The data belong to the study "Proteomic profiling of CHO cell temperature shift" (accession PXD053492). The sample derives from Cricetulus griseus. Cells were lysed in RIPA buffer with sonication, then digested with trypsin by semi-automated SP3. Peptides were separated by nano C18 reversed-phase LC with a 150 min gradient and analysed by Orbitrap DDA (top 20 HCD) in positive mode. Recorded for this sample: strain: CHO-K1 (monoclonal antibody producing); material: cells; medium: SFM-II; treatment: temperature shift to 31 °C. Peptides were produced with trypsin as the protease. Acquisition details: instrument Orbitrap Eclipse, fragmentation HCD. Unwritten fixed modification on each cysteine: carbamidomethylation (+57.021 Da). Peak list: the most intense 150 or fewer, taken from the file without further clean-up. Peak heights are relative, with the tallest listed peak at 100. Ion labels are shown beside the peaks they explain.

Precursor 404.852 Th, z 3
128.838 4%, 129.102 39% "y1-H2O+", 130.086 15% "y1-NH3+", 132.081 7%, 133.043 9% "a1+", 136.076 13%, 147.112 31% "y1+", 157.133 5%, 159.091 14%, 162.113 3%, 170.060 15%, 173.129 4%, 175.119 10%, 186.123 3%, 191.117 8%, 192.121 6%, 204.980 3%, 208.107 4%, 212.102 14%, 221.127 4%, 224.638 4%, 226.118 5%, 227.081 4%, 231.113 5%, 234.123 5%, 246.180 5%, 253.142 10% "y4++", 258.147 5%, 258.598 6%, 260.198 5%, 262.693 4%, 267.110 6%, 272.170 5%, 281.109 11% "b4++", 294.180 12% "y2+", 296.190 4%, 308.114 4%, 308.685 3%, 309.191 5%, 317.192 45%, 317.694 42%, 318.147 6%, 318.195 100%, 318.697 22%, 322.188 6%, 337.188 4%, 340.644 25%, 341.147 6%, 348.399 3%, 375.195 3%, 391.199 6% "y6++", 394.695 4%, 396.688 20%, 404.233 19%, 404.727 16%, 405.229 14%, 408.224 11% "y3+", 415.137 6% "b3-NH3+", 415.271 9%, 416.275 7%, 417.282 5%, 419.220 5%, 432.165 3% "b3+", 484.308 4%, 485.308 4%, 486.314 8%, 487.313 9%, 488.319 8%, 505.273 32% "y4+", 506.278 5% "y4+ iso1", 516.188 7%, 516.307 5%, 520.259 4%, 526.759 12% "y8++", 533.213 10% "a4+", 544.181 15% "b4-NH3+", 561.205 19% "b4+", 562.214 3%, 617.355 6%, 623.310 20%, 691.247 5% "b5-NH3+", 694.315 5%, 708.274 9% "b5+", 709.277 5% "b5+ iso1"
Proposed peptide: CDREFPNFK
Confidence in the match: almost certain, 99%
PTMs: only the fixed ones | Formula: C53H77N15O16S | Share of listed intensity explained: 29% | Bonds covered: 7 of 8 | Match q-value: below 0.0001 | From protein: Replication protein A subunit (Rpa1, A0A8C2LNG9) | Location: 508-516 | Species: Cricetulus griseus | Observed mass: 1211.534 Da